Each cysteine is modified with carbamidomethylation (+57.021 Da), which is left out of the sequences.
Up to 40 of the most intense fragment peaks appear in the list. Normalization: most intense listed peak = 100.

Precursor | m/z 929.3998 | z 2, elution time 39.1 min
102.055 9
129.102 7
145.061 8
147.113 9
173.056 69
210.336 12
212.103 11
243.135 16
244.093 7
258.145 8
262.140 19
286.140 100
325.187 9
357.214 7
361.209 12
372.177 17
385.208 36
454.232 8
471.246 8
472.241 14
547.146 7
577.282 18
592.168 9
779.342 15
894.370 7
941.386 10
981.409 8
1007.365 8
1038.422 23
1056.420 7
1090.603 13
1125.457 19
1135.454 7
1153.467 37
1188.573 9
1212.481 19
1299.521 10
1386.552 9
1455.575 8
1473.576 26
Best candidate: [+43.0058]-ELVSSSSSGSDSDSEVDK
Certainty: 99%
PTMs: carbamylation on the N-terminus; Chemical formula: C71H116N20O38; Theoretical neutral mass: 1856.7759 Da; Share of listed intensity explained: 72%; Cleavages seen: 15 of 17; From protein: Activated RNA polymerase II transcriptional coactivator p15 (SUB1, P53999); Taxon: Homo sapiens; Stretches of unproven order: S12-D13, S14-E15
Fragment ions: E immonium 102.055, y1-H2O 129.102, a1 145.061, y1 147.113, b1 173.056, a2 258.145, y2 262.140, b2 286.140, a3 357.214, y3 361.209, b3 385.208, b4-H2O 454.232, b4 472.241, y5 577.282, y7 779.342, y8 894.370, y9 981.409, y10 1038.422, y11 1125.457, y12 1212.481, y13 1299.521, y14 1386.552, y15-H2O 1455.575, y15 1473.576

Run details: Sample species: Homo sapiens. Conditions of this sample: material: T lymphocyte nuclei; extract: TiO2 phosphopeptide enrichment; silac mix: resting vs IL-2 stimulated 5 min. Proteins were proteolysed with trypsin. The data were collected using HCD fragmentation.